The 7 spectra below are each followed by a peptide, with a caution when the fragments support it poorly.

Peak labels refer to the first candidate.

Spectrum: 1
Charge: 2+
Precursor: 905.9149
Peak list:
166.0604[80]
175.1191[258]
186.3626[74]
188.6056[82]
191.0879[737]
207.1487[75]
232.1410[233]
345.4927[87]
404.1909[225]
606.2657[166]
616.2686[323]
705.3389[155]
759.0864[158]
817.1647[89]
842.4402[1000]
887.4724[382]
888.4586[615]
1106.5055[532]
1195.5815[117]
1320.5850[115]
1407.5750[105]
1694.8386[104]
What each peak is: 175.1191 [y(1)] | 232.1410 [y(2)] | 404.1909 [y(4)] | 616.2686 [y(6)] | 1106.5055 [y(11)] | 1320.5850 [y(13)] | 606.2657 [b(5)] | 705.3389 [b(6)] | 1195.5815 [b(11)]
Best match: APH(+57.02)QDVPAGHQPDGDGR, long shot, 25%; or (+57.02)-APHQDVPAGHQPDGDGR, long shot, 10%

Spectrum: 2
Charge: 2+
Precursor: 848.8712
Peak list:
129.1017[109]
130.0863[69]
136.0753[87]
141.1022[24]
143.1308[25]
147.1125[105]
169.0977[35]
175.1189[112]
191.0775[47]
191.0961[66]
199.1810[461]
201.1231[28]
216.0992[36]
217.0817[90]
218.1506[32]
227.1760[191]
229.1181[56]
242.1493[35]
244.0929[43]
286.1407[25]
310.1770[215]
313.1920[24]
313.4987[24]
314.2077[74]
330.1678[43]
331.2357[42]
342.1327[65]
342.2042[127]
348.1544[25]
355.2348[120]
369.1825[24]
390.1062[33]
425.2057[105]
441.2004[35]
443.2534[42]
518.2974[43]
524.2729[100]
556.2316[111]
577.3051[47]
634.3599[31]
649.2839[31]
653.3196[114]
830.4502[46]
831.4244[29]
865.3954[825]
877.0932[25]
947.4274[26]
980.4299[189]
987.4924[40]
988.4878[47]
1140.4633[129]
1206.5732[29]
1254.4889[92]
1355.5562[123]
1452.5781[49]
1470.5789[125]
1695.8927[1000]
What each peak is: 147.1125 [y(1)] | 310.1770 [y(2)] | 425.2057 [y(3)] | 524.2729 [y(4)] | 653.3196 [y(5)] | 865.3954 [y(7)] | 980.4299 [y(8)] | 1140.4633 [y(9)] | 1254.4889 [y(10)] | 1355.5562 [y(11)] | 1470.5789 [y(12)] | 227.1760 [b(2)] | 342.2042 [b(3)] | 443.2534 [b(4)] | 129.1017 [y(1)-H2O] | 130.0863 [y(1)-NH3] | 1452.5781 [y(12)-H2O] | 199.1810 [a(2)] | 314.2077 [a(3)] | 201.1231 [int LD-CO] | 216.0992 [int TN] | 217.0817 [int DT] | 229.1181 [int LD] | 330.1678 [int LDT] | 342.1327 [int PDE] | 441.2004 [int PDEV] | 556.2316 [int PDEVD] | 136.0753 [imm(Y)]
Best match: ILDTNC(+57.02)DPDEVDYK, near certain, 99%
Explained intensity: 64% | Protein match: Small ribosomal subunit protein uS2 (rpsB, A0ABY3Z2H7) | Organism: Streptomyces rimosus | Residues the ladder does not order: P8-D9

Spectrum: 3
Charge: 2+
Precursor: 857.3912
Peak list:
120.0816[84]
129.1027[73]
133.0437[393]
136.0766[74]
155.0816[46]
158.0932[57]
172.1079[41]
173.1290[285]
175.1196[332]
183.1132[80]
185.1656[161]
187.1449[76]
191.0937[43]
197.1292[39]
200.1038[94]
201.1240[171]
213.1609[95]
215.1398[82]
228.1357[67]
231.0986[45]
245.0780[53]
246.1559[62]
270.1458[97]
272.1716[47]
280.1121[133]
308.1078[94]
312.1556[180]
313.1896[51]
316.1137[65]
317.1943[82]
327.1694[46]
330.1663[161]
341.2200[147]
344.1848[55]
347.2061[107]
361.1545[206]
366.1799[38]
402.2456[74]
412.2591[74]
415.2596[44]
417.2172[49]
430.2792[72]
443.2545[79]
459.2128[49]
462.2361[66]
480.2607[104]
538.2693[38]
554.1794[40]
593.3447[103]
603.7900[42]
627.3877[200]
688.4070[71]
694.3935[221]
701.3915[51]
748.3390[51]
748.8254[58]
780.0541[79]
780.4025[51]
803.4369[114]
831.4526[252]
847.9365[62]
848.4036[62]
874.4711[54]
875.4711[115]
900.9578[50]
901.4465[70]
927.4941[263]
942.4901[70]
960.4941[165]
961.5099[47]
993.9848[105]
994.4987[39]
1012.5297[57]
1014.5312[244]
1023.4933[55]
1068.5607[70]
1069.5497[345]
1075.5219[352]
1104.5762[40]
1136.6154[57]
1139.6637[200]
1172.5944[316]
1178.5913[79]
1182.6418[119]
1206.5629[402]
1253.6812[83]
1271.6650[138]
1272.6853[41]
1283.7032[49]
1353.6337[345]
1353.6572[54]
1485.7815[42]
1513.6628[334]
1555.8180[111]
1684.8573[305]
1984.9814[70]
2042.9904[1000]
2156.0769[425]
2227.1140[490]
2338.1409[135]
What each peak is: 175.1196 [y(1)] | 246.1559 [y(2)] | 317.1943 [y(3)] | 480.2607 [y(4)] | 593.3447 [y(5)] | 694.3935 [y(6)] | 831.4526 [y(7)] | 960.4941 [y(8)] | 1075.5219 [y(9)] | 538.2693 [y(9)++] | 1206.5629 [y(10)] | 603.7900 [y(10)++] | 1353.6337 [y(11)] | 1513.6628 [y(12)] | 201.1240 [b(2)] | 361.1545 [b(3)] | 158.0932 [y(1)-NH3] | 942.4901 [y(8)-H2O] | 748.3390 [y(12)-H2O++] | 748.8254 [y(12)-NH3++] | 183.1132 [b(2)-H2O] | 173.1290 [a(2)] | 554.1794 [int C(+57.02)FMD] | 120.0816 [imm(F)] | 133.0437 [imm(C(cam))] | 136.0766 [imm(Y)]
Best match: SLC(+57.02)FMDEHTLYAAR, near certain, 99%
Explained intensity: 34% | Protein match: Amidophosphoribosyltransferase (purF, A0ABY3Z4F9) | Organism: Streptomyces rimosus | Residues the ladder does not order: S1-L2

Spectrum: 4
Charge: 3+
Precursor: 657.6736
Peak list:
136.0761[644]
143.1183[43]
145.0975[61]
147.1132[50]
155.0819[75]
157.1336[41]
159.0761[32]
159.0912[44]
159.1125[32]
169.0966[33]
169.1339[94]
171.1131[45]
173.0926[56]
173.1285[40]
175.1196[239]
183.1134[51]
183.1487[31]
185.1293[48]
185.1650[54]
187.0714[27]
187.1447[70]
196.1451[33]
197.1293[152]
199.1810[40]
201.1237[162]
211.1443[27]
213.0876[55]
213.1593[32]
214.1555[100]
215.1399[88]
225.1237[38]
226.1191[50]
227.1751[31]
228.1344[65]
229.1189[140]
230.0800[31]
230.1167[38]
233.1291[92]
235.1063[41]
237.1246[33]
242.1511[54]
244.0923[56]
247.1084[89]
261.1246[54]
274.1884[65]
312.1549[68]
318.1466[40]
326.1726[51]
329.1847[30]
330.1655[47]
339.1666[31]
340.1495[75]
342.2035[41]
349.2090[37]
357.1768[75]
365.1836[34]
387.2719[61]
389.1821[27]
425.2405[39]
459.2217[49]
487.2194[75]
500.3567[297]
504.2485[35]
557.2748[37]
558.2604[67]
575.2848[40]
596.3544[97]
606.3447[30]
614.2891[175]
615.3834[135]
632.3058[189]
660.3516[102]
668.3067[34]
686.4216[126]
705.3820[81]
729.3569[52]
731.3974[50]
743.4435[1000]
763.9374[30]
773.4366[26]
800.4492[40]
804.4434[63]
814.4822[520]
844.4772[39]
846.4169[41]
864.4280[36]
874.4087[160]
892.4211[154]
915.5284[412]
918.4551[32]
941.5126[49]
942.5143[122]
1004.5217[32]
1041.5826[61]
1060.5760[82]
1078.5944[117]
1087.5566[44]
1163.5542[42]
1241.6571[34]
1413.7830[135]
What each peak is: 175.1196 [y(1)] | 274.1884 [y(2)] | 387.2719 [y(3)] | 500.3567 [y(4)] | 615.3834 [y(5)] | 686.4216 [y(6)] | 743.4435 [y(7)] | 814.4822 [y(8)] | 915.5284 [y(9)] | 1078.5944 [y(10)] | 1241.6571 [y(11)] | 242.1511 [b(2)] | 357.1768 [b(3)] | 504.2485 [b(4)] | 575.2848 [b(5)] | 632.3058 [b(6)] | 729.3569 [b(7)] | 892.4211 [b(8)] | 1060.5760 [y(10)-H2O] | 225.1237 [b(2)-NH3] | 339.1666 [b(3)-H2O] | 340.1495 [b(3)-NH3] | 487.2194 [b(4)-NH3] | 557.2748 [b(5)-H2O] | 558.2604 [b(5)-NH3] | 614.2891 [b(6)-H2O] | 874.4087 [b(8)-H2O] | 214.1555 [a(2)] | 329.1847 [a(3)] | 864.4280 [a(8)] | 145.0975 [int TA-CO] | 155.0819 [int GP] | 159.0761 [int AD-CO] | 173.0926 [int TA] | 185.1650 [int LV-CO] | 187.0714 [int AD] | 199.1810 [int LL-CO] | 201.1237 [int ID-CO] | 213.1593 [int LV] | 226.1191 [int AGP] | 227.1751 [int LL] | 229.1189 [int ID] | 233.1291 [int PY-CO] | 244.0923 [int GAD] | 261.1246 [int PY] | 318.1466 [int GPY] | 342.2035 [int DLL] | 389.1821 [int AGPY] | 136.0761 [imm(Y)]
Best match: QIDFAGPYYTAGADLLVR via the M+1 peak, near certain, 99%
Explained intensity: 69% | Protein match: ABC transporter glutamine-binding protein GlnH (glnH3, A0ABY3Z228) | Organism: Streptomyces rimosus | Residues the ladder does not order: Q1-I2

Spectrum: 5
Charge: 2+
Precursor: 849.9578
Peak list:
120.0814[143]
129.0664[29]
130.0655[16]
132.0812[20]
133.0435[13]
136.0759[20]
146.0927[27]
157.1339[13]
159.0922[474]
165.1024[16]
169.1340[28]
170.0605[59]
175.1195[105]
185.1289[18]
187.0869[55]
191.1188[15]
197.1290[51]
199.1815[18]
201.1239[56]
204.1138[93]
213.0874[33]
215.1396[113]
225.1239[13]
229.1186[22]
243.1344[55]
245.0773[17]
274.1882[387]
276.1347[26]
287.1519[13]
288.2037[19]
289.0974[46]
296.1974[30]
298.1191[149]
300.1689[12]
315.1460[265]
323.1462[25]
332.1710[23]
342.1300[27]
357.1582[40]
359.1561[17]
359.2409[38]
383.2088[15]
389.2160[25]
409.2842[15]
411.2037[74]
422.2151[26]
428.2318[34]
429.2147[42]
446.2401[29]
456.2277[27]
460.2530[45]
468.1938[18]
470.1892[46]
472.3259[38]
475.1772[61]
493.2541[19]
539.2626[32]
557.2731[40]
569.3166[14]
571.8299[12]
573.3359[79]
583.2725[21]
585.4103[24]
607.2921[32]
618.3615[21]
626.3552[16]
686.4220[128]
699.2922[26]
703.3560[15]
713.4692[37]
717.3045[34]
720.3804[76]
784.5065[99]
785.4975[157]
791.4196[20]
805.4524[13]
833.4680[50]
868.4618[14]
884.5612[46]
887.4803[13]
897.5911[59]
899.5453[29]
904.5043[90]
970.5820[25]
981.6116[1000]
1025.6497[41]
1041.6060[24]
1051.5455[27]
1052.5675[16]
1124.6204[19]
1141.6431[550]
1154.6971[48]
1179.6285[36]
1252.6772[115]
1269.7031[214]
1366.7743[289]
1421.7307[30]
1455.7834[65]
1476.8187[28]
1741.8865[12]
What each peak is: 175.1195 [y(1)] | 274.1882 [y(2)] | 389.2160 [y(3)] | 460.2530 [y(4)] | 573.3359 [y(5)] | 686.4220 [y(6)] | 785.4975 [y(7)] | 884.5612 [y(8)] | 981.6116 [y(9)] | 1141.6431 [y(10)] | 1269.7031 [y(11)] | 1455.7834 [y(12)] | 243.1344 [b(2)] | 429.2147 [b(3)] | 557.2731 [b(4)] | 717.3045 [b(5)] | 1124.6204 [y(10)-NH3] | 1252.6772 [y(11)-NH3] | 626.3552 [y(11)-H2O++] | 225.1239 [b(2)-H2O] | 411.2037 [b(3)-H2O] | 539.2626 [b(4)-H2O] | 699.2922 [b(5)-H2O] | 215.1396 [a(2)] | 157.1339 [int LA-CO] | 169.1340 [int PV-CO] | 185.1289 [int LA] | 197.1290 [int PV] | 287.1519 [int WQ-CO] | 289.0974 [int QC(+57.02)] | 296.1974 [int PVV] | 300.1689 [int IW] | 315.1460 [int WQ] | 357.1582 [int C(+57.02)PV] | 409.2842 [int PVVL] | 428.2318 [int IWQ] | 456.2277 [int C(+57.02)PVV] | 475.1772 [int WQC(+57.02)] | 133.0435 [imm(C(cam))] | 159.0922 [imm(W)]
Best match: EIWQC(+57.02)PVVLLADVR via the M+1 peak, near certain, 99%
Explained intensity: 66% | Protein match: GMP synthase [glutamine-hydrolyzing] (guaA, A0ABY3Z181) | Organism: Streptomyces rimosus | Residues the ladder does not order: E1-I2

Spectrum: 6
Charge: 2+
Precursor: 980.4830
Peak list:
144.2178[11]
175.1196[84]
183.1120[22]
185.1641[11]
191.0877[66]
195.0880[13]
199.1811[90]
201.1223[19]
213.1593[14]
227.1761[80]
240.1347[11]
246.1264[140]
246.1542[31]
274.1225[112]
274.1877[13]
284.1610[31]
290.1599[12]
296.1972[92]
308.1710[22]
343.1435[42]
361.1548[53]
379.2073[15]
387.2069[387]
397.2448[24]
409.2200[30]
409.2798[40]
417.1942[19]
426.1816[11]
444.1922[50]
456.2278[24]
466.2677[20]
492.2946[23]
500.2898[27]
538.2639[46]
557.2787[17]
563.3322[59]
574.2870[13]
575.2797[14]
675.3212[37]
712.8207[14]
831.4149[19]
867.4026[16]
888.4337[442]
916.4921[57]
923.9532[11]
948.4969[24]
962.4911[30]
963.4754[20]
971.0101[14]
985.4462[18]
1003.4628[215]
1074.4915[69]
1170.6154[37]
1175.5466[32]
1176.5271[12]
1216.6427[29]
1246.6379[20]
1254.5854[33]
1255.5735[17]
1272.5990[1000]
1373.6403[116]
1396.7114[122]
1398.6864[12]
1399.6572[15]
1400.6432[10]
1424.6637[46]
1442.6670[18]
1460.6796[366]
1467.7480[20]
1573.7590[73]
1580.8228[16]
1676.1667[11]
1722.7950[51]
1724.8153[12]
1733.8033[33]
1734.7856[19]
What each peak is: 175.1196 [y(1)] | 246.1542 [y(2)] | 409.2200 [y(3)] | 538.2639 [y(4)] | 675.3212 [y(5)] | 831.4149 [y(7)] | 888.4337 [y(8)] | 1003.4628 [y(9)] | 1074.4915 [y(10)] | 1175.5466 [y(11)] | 1272.5990 [y(12)] | 1373.6403 [y(13)] | 1460.6796 [y(14)] | 1573.7590 [y(15)] | 1733.8033 [y(16)] | 867.4026 [y(16)++] | 923.9532 [y(17)++] | 227.1761 [b(2)] | 387.2069 [b(3)] | 500.2898 [b(4)] | 985.4462 [y(9)-H2O] | 1254.5854 [y(12)-H2O] | 1255.5735 [y(12)-NH3] | 1442.6670 [y(14)-H2O] | 199.1811 [a(2)] | 183.1120 [int IS-H2O] | 201.1223 [int IS] | 246.1264 [int IC(+57.02)-CO] | 274.1225 [int IC(+57.02)] | 343.1435 [int C(+57.02)IS-H2O] | 361.1548 [int C(+57.02)IS]
Best match: LIC(+57.02)ISTPTAN(+0.98)GGVHEYAR, near certain, 99%
Explained intensity: 75% | Protein match: Phenolphthiocerol synthesis polyketide synthase type I Pks15/1 (SRIMR7_01755, A0ABY3YSW9) | Organism: Streptomyces rimosus | Residues the ladder does not order: G12-V13

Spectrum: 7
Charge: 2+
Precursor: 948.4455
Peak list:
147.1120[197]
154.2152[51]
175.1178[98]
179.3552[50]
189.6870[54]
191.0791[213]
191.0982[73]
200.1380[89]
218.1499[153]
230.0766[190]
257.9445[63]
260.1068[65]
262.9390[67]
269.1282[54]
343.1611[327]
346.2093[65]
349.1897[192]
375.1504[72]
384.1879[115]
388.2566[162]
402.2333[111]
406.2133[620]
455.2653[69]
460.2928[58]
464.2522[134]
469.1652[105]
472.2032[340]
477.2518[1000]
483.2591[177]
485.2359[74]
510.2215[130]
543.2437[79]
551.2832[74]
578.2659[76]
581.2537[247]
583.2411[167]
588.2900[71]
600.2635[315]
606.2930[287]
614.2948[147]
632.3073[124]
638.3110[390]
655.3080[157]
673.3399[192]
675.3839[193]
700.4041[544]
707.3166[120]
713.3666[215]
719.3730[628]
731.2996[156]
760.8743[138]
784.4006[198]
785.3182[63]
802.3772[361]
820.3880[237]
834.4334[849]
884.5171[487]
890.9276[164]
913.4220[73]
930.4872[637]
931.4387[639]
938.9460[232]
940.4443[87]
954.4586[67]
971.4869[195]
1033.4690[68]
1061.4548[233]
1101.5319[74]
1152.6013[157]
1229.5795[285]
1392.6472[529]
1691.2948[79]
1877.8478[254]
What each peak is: 147.1120 [y(1)] | 464.2522 [y(4)] | 551.2832 [y(5)] | 638.3110 [y(6)] | 834.4334 [y(8)] | 971.4869 [y(9)] | 1229.5795 [y(11)] | 1392.6472 [y(12)] | 760.8743 [y(13)++] | 375.1504 [b(4)] | 1061.4548 [b(9)] | 719.3730 [y(7)-H2O] | 954.4586 [y(9)-NH3] | 477.2518 [y(9)-H2O++] | 606.2930 [y(11)-H2O++] | 485.2359 [b(5)-H2O] | 707.3166 [b(13)-H2O++] | 938.9460 [precursor-H2O++]
Best match: DTGTKYEEHPVSSGPYK via the M+1 peak, near certain, 99%
Explained intensity: 36% | Protein match: Glutathione-binding protein GsiB (gsiB, A0ABY3Z012) | Organism: Streptomyces rimosus | Residues the ladder does not order: D1-T4, P10-V11, G14-Y16

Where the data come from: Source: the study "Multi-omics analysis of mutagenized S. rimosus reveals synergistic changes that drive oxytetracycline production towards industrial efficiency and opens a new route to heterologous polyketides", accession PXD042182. Species: Streptomyces rimosus subsp. rimosus. Multi-omics comparison of wild-type Streptomyces rimosus with a classical-mutagenesis oxytetracycline hyperproducer, and a derivative in which the oxytetracycline cluster was deleted, grown in mannitol minimal medium. Label-free proteomes were taken during the oxytetracycline production phase (24 h) in biological triplicates. The runs here are MaxQuant peak-list partitions that each contain spectra from all samples. Digested with trypsin. Acquisition instrument: Q Exactive HF. These are deconvoluted peaks, so an ion of higher charge, the precursor included, can appear at its 1+ m/z.